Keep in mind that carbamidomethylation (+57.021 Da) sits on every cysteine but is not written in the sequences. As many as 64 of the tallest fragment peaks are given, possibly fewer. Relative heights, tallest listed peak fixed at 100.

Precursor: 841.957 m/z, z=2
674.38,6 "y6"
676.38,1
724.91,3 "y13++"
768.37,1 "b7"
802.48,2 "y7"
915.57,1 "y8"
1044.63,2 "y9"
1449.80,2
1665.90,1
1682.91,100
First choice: SFVFSAELKPLSTTR
Est. probability: 0.90
Modified residues: none; Elemental formula: C77H123N19O23; Theoretical neutral mass: 1681.9039 Da; Share of listed intensity explained: 13%; Backbone bonds with an ion: 5 of 14; Observed mass: 1681.899 Da; Peptide ends: one end was not made by the enzyme; Residues whose order the peaks leave open: S1-F2, V3-A6, P10-R15

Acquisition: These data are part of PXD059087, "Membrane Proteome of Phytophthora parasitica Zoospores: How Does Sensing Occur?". Species of origin: Phytophthora nicotianae. Sample details: material: zoospore flagella membrane fraction; time: zoospore stage; medium: V8 liquid medium, then 2% water agar for 7 days, zoospores released in water; extract: membrane-enriched (Mem-PER), SDS-PAGE gel band in-gel tryptic digest. Digestion: trypsin. Instrument | timsTOF Pro.